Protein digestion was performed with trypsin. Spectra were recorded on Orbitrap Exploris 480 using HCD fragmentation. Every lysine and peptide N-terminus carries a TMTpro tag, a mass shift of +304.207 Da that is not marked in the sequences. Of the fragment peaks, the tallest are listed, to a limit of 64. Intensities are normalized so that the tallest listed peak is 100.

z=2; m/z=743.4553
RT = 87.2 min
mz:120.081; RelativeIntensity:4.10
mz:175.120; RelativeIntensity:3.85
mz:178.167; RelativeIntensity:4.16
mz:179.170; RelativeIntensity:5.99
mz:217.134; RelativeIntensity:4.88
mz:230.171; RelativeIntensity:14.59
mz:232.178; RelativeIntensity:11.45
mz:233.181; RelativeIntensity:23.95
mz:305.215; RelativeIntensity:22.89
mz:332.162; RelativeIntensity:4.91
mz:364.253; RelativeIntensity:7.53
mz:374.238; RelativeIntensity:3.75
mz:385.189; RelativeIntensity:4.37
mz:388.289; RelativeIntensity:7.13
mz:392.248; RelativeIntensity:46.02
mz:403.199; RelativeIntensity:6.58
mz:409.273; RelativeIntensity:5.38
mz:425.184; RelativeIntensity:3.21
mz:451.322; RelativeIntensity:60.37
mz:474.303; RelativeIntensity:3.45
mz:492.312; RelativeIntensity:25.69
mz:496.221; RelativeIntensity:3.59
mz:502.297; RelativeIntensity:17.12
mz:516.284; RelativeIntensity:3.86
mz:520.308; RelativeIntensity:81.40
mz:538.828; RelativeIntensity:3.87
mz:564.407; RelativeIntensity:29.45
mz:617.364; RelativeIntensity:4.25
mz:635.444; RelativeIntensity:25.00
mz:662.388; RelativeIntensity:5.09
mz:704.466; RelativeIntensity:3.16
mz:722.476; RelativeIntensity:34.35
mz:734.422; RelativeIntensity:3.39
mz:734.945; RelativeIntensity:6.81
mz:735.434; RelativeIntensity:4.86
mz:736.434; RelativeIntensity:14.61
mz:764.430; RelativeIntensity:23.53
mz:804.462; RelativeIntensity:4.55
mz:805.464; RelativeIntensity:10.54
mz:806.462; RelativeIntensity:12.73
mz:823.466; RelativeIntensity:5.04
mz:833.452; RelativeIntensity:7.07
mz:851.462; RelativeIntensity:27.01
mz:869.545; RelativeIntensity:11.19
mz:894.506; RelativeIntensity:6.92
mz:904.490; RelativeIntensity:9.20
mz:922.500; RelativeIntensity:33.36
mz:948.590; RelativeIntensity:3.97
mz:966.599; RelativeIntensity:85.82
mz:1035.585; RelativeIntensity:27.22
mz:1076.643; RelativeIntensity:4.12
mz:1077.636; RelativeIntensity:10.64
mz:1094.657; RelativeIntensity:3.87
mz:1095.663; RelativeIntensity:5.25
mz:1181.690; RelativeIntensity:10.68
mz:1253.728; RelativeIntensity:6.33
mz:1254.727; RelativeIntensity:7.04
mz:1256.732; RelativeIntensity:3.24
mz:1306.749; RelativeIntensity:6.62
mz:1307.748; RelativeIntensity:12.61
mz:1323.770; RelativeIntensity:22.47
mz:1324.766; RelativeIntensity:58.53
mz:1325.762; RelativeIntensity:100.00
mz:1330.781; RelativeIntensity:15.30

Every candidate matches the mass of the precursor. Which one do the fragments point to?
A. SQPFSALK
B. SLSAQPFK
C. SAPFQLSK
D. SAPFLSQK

Option A.

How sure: confident, 99%
Fragment ions:
* 120.081 = Imm-F
* 305.215 = tag ion
* 332.162 = internal PFS
* 364.253 = a1
* 392.248 = b1
* 403.199 = internal PFSA
* 451.322 = y1
* 492.312 = a2
* 502.297 = b2-H2O
* 516.284 = internal PFSAL
* 520.308 = b2
* 538.828 = y7-H2O++
* 564.407 = y2
* 617.364 = b3
* 635.444 = y3
* 704.466 = y4-H2O
* 722.476 = y4
* 734.945 = p-NH3++
* 736.434 = a4
* 764.430 = b4
* 823.466 = a5
* 833.452 = b5-H2O
* 851.462 = b5
* 869.545 = y5
* 894.506 = a6
* 904.490 = b6-H2O
* 922.500 = b6
* 948.590 = y6-H2O
* 966.599 = y6
* 1035.585 = b7
* 1076.643 = y7-H2O
* 1077.636 = y7-NH3
* 1094.657 = y7
* 1095.663 = y7 M+1